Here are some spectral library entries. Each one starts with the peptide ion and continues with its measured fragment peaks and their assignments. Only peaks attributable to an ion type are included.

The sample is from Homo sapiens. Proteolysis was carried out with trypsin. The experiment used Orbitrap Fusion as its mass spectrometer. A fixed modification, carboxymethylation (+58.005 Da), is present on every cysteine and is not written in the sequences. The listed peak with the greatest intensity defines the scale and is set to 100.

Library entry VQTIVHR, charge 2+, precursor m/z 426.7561
[
110.07[16] (imm H)
112.09[8] (imm R-NH3)
175.12[50] (y1)
211.11[21] (b2-NH3)
228.13[22] (b2)
295.15[11] (y2-NH3)
312.18[19] (y2)
368.22[16] (y6-H2O++)
368.71[19] (y6-NH3++)
411.25[38] (y3)
524.33[27] (y4)
625.38[100] (y5)
753.45[15] (y6)
]
Confidence in the match: 99%